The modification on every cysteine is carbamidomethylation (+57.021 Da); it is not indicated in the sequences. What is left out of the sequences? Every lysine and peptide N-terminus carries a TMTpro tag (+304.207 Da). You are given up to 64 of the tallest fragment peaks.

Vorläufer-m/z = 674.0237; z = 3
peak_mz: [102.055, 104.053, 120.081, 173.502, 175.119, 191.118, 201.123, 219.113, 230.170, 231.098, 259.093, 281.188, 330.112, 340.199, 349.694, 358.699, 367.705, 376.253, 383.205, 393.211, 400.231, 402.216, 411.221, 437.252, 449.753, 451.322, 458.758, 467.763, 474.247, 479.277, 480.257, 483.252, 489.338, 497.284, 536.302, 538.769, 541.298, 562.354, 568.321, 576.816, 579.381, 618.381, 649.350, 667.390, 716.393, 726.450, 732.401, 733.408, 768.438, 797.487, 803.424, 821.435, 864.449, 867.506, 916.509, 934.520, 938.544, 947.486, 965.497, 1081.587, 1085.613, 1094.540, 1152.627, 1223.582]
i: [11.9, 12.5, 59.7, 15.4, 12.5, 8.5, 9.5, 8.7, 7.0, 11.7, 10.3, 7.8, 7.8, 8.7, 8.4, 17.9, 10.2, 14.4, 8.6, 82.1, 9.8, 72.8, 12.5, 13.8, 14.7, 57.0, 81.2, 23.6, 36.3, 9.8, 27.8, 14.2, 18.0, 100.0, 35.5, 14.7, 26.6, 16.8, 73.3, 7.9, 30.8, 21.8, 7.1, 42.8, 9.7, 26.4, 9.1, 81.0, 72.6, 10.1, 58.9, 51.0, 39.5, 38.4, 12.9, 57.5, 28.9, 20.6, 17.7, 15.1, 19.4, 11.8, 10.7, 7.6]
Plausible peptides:
- AIEDMTEEAFQK | 0.99
Modifications: only the fixed ones
Theoretical neutral mass: 2019.0480 Da
Precursor mass error: +0.6 ppm
From protein: Insulin-degrading enzyme (Ide, Q9JHR7)
Position in protein: 873-884
Precursor neutral mass: 2019.049 Da
Order not shown by the fragments: none
What each peak is:
| m/z | ion |
|---|---|
| 102.055 | imm E |
| 104.053 | imm M |
| 120.081 | imm F |
| 376.253 | b1 |
| 451.322 | y1 |
| 489.338 | b2 |
| 562.354 | y2-NH3 |
| 579.381 | y2 |
| 618.381 | b3 |
| 726.450 | y3 |
| 733.408 | b4 |
| 797.487 | y4 |
| 864.449 | b5 |
| 947.486 | b6-H2O |
| 965.497 | b6 |
| 1094.540 | b7 |
| 1223.582 | b8 |
Probable co-eluting peptide: SSGPTSLFAVTVAPPGAR (3+), giving y1 175.119, y4 400.231, b2 479.277, y5 497.284, b3 536.302, y6 568.321, y7 667.390, y8 768.438, b6 821.435, y9 867.506, b7 934.520, y10 938.544, b8 1081.587, y11 1085.613, b9 1152.627

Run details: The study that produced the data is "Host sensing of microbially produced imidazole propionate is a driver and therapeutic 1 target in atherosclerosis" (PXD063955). The sample analysed here came from Mus musculus. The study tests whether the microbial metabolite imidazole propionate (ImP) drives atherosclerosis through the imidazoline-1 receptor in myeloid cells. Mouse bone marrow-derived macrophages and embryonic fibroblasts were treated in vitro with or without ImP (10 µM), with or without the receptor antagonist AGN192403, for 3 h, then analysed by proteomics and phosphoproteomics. Protease: trypsin. The measurements used Orbitrap Fusion as the mass spectrometer and HCD for fragmentation.